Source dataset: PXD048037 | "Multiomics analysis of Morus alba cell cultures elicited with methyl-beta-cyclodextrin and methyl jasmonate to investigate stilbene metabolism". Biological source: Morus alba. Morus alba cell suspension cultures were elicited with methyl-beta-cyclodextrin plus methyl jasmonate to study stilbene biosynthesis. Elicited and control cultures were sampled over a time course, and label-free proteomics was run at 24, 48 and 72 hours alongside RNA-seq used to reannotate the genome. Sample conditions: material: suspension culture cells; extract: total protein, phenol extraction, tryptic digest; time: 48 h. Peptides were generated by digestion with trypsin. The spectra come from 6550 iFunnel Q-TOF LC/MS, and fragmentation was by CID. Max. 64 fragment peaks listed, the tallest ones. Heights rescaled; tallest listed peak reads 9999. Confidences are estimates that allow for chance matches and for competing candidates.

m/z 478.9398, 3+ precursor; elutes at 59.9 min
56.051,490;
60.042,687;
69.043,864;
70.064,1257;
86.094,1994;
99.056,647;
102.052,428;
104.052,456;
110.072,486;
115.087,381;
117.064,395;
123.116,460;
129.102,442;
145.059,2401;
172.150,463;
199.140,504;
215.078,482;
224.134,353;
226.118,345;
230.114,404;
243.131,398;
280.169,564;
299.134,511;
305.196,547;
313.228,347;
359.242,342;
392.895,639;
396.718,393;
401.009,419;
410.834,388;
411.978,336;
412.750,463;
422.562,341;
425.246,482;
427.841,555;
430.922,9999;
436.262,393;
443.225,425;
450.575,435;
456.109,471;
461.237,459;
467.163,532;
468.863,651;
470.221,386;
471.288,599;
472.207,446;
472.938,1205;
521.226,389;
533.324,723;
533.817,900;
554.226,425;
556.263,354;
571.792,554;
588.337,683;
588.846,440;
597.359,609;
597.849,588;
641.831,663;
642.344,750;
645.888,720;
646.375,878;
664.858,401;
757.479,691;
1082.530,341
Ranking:
- GSPQLETLHIALR - good
PTMs: none | Precursor error: -1.0 ppm | Cleavages seen: 5 of 12 | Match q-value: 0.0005 | From protein: Protein TolB (L484_023906, W9RDL6) | Neutral mass: 1433.798 Da | Order taken from the database: G1-S2, L5-L8, H9-I10, A11-R13
Labelled peaks: 359.242 = y3, 305.196 = y5^2+, 533.324 = y9^2+, 597.359 = y10^2+, 645.888 = y11^2+, 430.922 = y11^3+, 145.059 = b2, 588.337 = y10-18^2+, 588.846 = y10-17^2+, 117.064 = a2, 472.938 = p-18^3+, 70.064 = immonium P, 86.094 = immonium L/I, 110.072 = immonium H